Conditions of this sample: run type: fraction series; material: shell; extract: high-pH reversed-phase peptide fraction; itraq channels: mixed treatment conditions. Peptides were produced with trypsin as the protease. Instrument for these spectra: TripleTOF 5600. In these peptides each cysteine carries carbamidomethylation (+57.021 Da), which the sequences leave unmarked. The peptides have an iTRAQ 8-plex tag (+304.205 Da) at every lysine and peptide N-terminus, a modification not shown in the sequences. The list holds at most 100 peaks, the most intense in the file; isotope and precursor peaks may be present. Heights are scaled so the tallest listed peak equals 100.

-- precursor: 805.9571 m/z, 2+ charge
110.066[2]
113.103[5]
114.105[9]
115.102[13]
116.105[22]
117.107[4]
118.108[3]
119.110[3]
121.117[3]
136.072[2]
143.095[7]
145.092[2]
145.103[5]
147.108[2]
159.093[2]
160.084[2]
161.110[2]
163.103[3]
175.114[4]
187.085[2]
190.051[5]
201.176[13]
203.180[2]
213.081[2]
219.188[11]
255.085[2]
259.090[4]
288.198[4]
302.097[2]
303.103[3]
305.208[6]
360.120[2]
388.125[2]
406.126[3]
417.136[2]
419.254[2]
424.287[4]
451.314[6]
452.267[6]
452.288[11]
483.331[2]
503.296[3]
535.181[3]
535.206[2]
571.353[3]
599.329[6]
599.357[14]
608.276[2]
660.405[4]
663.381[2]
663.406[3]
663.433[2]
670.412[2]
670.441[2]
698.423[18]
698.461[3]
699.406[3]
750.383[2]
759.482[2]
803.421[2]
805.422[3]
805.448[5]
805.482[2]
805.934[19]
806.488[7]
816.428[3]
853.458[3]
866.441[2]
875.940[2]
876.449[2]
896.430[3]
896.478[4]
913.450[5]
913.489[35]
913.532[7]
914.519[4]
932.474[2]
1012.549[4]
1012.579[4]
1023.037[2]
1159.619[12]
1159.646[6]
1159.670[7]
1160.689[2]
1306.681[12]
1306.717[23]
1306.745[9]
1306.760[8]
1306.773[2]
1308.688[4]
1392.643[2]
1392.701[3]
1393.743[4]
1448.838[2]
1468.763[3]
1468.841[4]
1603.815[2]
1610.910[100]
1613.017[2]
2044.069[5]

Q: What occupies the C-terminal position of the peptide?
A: Arginine, symbol R.

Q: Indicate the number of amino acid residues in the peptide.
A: It contains 11 residues.

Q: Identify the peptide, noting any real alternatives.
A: FFVPPSEQSLR 99%

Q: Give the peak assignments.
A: 113.103: reporter ion, 114.105: reporter ion, 115.102: reporter ion, 116.105: reporter ion, 117.107: reporter ion, 118.108: reporter ion, 119.110: reporter ion, 121.117: reporter ion, 424.287: a1+, 452.288: b1+, 503.296: y4+, 571.353: a2+, 599.357: b2+, 670.441: a3+, 698.423: b3+, 816.428: y7+, 913.489: y8+, 1012.549: y9+, 1159.619: y10+, 1306.681: b9-NH3+

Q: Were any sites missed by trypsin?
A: No site was missed.

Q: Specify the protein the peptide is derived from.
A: Cupin type-1 domain-containing protein (Ahy_B06g081740, A0A444YLX0), residues 558 to 568 (not unique: other genes encoding it, 3).

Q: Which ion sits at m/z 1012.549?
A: The ion at m/z 1012.549 is y9+, corresponding to the last 9 residues (VPPSEQSLR), charge 1+.

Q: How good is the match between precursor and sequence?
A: Using the theoretical m/z of 805.9458, one obtains an error of +14.0 ppm.